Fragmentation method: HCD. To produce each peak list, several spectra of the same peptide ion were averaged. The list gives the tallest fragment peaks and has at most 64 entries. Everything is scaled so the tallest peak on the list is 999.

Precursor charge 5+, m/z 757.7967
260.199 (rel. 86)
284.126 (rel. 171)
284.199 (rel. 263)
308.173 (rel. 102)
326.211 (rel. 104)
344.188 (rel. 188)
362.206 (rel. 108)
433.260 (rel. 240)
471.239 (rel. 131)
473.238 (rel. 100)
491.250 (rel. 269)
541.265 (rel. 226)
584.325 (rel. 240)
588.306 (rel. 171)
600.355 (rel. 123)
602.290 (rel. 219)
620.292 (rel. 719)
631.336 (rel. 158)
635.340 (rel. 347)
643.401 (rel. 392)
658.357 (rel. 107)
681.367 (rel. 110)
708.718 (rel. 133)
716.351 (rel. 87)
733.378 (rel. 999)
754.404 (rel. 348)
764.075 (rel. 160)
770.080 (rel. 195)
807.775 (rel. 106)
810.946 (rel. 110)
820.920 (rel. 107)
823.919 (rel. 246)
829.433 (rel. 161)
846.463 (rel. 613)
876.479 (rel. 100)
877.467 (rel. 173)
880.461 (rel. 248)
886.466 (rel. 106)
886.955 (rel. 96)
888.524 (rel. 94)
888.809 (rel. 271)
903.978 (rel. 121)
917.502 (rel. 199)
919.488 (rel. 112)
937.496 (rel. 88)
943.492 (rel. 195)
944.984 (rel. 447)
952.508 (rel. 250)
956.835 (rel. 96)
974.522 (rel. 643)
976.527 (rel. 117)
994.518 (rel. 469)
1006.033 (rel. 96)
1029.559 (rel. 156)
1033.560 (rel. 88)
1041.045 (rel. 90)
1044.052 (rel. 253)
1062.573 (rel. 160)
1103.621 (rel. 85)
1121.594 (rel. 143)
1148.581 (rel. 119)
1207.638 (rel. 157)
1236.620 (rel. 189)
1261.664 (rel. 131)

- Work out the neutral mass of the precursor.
  Evaluating 5 × (m/z − 1.00728) gives 3783.947 Da.

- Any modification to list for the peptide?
  None to report.

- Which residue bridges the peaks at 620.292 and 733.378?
  The separation is 113.086, consistent with leucine or isoleucine (L/I) at residue mass 113.084.

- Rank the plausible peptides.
  LHGYLPSRQPNFTEKLELPSLQDFGALLEEQSK
ID confidence: 0.99
Next best: none found

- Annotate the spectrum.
  733.378: y6 | 620.292: y5 | 974.522: y9 | 846.463: y7 | 754.404: p-NH3^5+ | 888.809: b23^3+ | 491.250: y4 | 584.325: b5 | 541.265: PSLQD internal | 917.502: y8 | 943.492: y17-H2O^2+ | 770.080: b20^3+ | 1236.620: y11 | 829.433: y7-NH3 | 1062.573: b18^2+ | 1121.594: y10 | 708.718: b18^3+ | 1261.664: y22^2+ | 471.239: b4 | 362.206: y3 | 820.920: b14^2+ | 807.775: b21^3+ | 308.173: b3 | 473.238: y4-H2O | 956.835: b25^3+ | 1006.033: b17^2+ | 716.351: y6-NH3

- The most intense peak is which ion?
  The peak at m/z 733.378 belongs to y6, i.e. the last 6 residues (LEEQSK), charge 1+.

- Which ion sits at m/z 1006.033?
  The signal at m/z 1006.033 corresponds to b17^2+, namely the first 17 residues (LHGYLPSRQPNFTEKLE), charge 2+.

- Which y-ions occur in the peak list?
  y3, y4, y5, y6, y7, y8, y9, y10, y11 and y22.

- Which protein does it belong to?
  Pyruvate dehydrogenase E1 component (aceE, P0AFG8), residues 459 to 491.